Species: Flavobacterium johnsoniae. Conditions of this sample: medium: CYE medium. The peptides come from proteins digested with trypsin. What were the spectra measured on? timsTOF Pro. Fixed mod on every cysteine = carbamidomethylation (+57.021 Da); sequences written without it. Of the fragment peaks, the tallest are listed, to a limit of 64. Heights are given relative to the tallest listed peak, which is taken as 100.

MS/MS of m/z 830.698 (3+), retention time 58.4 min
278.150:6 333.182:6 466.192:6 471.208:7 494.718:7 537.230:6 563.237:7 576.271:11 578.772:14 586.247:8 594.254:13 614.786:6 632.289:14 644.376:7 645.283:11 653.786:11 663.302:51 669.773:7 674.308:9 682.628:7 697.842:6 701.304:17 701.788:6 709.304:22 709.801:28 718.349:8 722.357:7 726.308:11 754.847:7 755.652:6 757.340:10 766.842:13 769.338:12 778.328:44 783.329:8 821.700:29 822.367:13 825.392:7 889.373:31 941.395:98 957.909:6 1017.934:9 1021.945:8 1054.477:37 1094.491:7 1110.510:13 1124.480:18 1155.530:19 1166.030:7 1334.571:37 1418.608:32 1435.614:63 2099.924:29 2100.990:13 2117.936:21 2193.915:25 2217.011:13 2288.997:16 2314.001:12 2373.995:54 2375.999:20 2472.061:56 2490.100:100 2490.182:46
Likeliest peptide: SESDHLGYPSNFTIYDSQDSAR selected as M+1 (confidence 0.90)
Chemical formula: C106H153N29O41
Calculated mass: 2488.0779 Da
Assigned peaks: y3 333.18, y5 576.27, y6 663.30, y7 778.33, y8 941.40, y8++ 471.21, y9 1054.48, y10 1155.53, b7 726.31, b8 889.37, b10++ 537.23, b11++ 594.25, b12 1334.57, b13 1435.61, y6-H2O 645.28, b13-NH3 1418.61, b13-H2O++ 709.30, b13-NH3++ 709.80